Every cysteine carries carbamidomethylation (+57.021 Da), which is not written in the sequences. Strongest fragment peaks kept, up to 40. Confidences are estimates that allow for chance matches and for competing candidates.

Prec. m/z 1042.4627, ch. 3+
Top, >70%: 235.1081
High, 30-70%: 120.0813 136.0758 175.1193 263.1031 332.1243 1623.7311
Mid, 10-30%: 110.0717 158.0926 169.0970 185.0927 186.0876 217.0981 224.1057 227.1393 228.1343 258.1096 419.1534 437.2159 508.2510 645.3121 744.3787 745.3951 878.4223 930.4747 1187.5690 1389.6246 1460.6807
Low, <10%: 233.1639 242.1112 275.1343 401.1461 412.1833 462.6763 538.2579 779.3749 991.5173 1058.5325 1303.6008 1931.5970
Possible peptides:
- DFSSPSGPAQDDNAIYASDEQSVVHAFDR (prob. 0.90)
PTMs: none; Chemical formula: C133H193N37O51; Calculated monoisotopic mass: 3124.3646 Da; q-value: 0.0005; Protein: Outer membrane protein assembly factor BamB (bamB, Q0K965); Location: 280-308; Neutral mass: 3124.366 Da
Assignments: [(110.0717, "Imm-H"), (120.0813, "Imm-F"), (136.0758, "Imm-Y"), (158.0926, "y1-NH3+"), (169.0970, "int PA"), (175.1193, "y1+"), (185.0927, "int SP"), (186.0876, "int NA"), (235.1081, "a2+"), (242.1112, "int PSG"), (258.1096, "int EQ"), (263.1031, "b2+"), (332.1243, "b3-H2O+"), (412.1833, "int PAQD"), (419.1534, "b4-H2O+"), (437.2159, "y3+"), (508.2510, "y4+"), (538.2579, "int PSGPAQ"), (645.3121, "y5+"), (744.3787, "y6+"), (930.4747, "y8+"), (1058.5325, "y9+"), (1187.5690, "y10+"), (1389.6246, "y12+"), (1460.6807, "y13+"), (1623.7311, "y14+")]

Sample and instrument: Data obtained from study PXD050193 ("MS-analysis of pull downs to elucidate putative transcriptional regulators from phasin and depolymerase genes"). Organism: Cupriavidus necator H16. Biotinylated promoter DNA on streptavidin magnetic beads pulled down proteins from French-press lysates. Eluates were separated by SDS-PAGE, then in-gel reduced, alkylated and trypsin-digested, and desalted on C18 StageTips. Analysis used a 50 cm C18 nanoLC column on a Q Exactive HF, DDA top10 HCD. Conditions of this sample: strain: Re2058/pCB113 (derived from H16); material: promoter pull-down eluate from crude protein extract; medium: mineral salts medium with canola oil and urea; treatment: promoter DNA pull-down. The peptides result from digestion with trypsin. Acquisition was done on Q Exactive HF. The peak lists were processed by MaxQuant, which moves fragments of known charge to their 1+ m/z.